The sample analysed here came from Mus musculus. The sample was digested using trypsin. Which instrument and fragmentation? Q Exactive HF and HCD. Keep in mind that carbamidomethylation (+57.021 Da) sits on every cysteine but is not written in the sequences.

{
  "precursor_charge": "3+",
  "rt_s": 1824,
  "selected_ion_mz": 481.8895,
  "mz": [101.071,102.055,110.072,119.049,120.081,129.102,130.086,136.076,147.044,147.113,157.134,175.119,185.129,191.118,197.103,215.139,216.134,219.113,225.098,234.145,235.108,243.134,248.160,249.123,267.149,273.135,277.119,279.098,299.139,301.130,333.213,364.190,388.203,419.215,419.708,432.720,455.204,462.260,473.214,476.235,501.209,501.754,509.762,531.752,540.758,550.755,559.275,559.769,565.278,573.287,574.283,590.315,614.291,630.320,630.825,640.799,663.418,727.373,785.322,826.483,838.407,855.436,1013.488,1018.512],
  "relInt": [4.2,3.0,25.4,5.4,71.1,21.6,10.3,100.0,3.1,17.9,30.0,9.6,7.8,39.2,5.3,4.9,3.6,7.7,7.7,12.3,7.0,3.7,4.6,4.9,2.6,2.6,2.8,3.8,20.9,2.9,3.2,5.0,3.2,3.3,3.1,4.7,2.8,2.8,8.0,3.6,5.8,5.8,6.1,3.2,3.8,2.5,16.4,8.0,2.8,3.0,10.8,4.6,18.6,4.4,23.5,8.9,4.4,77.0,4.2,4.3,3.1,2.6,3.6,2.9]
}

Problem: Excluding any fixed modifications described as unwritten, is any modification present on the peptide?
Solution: No modification to report.

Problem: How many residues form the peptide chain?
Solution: Its length is 11 residues.

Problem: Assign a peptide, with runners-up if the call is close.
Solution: YYDFQHQEVSK
Confidence in the match: 99%

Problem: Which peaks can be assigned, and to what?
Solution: 147.113 [y1]; 234.145 [y2]; 333.213 [y3]; 462.260 [y4]; 590.315 [y5]; 727.373 [y6]; 364.190 [y6++]; 855.436 [y7]; 501.754 [y8++]; 640.799 [y10++]; 129.102 [y1-H2O]; 130.086 [y1-NH3]; 216.134 [y2-H2O]; 573.287 [y5-NH3]; 838.407 [y7-NH3]; 419.215 [y7-H2O++]; 419.708 [y7-NH3++]; 550.755 [y9-NH3++]; 299.139 [a2]; 279.098 [internal-YD]; 101.071 [immonium Q]; 102.055 [immonium E]; 110.072 [immonium H]; 120.081 [immonium F]; 136.076 [immonium Y]

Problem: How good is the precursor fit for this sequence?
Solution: Error in ppm: 0.0 (calculated m/z 481.8895).